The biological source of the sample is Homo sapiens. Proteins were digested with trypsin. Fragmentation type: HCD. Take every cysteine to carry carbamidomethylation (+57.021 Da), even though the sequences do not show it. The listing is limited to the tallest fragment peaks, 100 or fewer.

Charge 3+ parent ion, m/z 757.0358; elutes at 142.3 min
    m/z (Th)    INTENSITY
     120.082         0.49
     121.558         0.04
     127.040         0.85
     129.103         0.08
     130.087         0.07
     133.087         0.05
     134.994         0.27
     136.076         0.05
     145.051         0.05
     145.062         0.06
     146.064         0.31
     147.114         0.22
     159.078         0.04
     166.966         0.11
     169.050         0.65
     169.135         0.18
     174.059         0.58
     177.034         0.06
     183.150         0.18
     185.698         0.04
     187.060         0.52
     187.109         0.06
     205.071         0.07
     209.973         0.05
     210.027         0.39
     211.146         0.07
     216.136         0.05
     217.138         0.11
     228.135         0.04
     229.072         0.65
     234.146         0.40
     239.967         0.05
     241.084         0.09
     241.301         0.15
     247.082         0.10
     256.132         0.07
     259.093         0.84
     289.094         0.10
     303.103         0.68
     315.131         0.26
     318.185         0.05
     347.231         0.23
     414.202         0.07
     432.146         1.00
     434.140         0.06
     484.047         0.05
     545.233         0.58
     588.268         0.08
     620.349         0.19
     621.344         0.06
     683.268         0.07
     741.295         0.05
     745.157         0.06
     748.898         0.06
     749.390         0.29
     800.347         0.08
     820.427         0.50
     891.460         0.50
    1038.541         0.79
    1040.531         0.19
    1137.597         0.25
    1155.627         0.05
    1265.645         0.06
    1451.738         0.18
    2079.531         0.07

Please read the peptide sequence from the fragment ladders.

The precursor, m/z 757.0358 with charge state 3+, has neutral mass 2268.086 Da.

y series, C-terminal residue first, counted from water plus a proton (19.018):
y1 147.114: +128.096 = K
y2 234.146: +87.032 = S
y3 347.231: +113.085 = L/I
y5 620.349: +273.118 = possibly C(+57.02) + L/I, or S + W
y6 749.390: +129.041 = E
y7 820.427: +71.037 = A
y8 891.460: +71.033 = A
y9 1038.541: +147.081 = F
y10 1137.597: +99.056 = V
y(n) 1451.738: +314.141 = possibly Q + W
The whole peptide (MH+) lies 817.35 above the last y ion, matching a gap, not read here

We read the b series from the N-terminus, starting from a proton (1.007):
b1 174.059: +173.052 = M with the terminal +42.01
b2 303.103: +129.044 = E
b3 432.146: +129.043 = E
b4 545.233: +113.087 = L/I

From b 545.233, y 1451.738 and the neutral mass: 273.13 = possibly C(+57.02) + L/I, or S + W

So far the sequence reads (ac)-MEEL[273.13 Da][314.141 Da]VFAAE[273.118 Da]LSK, with masses in place of the unread parts. Any L could be I.

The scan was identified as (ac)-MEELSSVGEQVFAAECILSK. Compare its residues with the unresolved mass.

273.13 Da is SSV, whose residues add up to 273.132.
314.141 Da is GEQ, whose residues add up to 314.123.
273.118 Da is C(cam)I, whose residues add up to 273.115.
Its calculated mass is 2268.065 Da, and the precursor gives 2268.086.

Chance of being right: 0.99
Ions assigned:
mz,ion
432.146,b3
259.093,internal-EE
1038.541,y9
303.103,b2
174.059,b1
545.233,b4
820.427,y7
891.460,y8
120.082,imm. F
234.146,y2
146.064,a1
749.390,y6
315.131,internal-GEQ
1137.597,y10
347.231,y3
147.114,y1
620.349,y5
1451.738,y13
241.084,internal-EE-18
129.103,y1-18
800.347,b7-18
130.087,y1-17
414.202,internal-VGEQ
187.109,internal-SV
216.136,y2-18
318.185,internal-VFA
228.135,internal-QV